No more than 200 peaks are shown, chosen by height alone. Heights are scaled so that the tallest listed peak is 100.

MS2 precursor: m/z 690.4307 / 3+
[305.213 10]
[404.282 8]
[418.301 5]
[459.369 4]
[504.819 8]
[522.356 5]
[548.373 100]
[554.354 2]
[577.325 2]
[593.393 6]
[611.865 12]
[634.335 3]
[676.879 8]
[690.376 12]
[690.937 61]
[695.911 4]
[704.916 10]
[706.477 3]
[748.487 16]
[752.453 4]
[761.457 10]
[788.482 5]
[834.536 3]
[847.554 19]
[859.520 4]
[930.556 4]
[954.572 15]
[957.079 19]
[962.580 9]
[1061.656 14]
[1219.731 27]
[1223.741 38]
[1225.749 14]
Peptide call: (+304.21)-VK(+304.21)GDVDVSLPK(+304.21) [very high]
Modified residues: a TMTpro tag on the N-terminus, a TMTpro tag on K2 and a TMTpro tag on K11
Calculated monoisotopic mass: 2068.2714 Da
Error: -0.5 ppm
From protein: Neuroblast differentiation-associated protein AHNAK (AHNAK, Q09666)
Protein's organism: Homo sapiens
Peak labels:
* 305.213 = tag ion
* 404.282 = b1
* 504.819 = b4(2+)
* 548.373 = y2
* 554.354 = b5(2+)
* 611.865 = b6(2+)
* 695.911 = b8-H2O(2+)
* 704.916 = b8(2+)
* 748.487 = y4
* 752.453 = b9-H2O(2+)
* 761.457 = b9(2+)
* 847.554 = y5
* 962.580 = y6
* 1061.656 = y7
Another precursor seems to contribute: (+304.21)-LEQLAAK(+304.21) [z=2] - y2 522.356, y3 593.393, y4 706.477, b4 788.482, y5 834.536, b5 859.520, b6 930.556

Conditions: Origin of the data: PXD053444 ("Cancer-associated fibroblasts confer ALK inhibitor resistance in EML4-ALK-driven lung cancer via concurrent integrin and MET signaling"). The sample originates from Homo sapiens. Sample conditions: run type: fraction series; extract: whole proteome (no phospho-enrichment); tmt channels: vehicle (DMSO) or ALK inhibitor (AL1), monoculture or coculture with fibroblasts, 4 replicates each; fraction: 19. The protease here was trypsin. Source instrument: Q Exactive.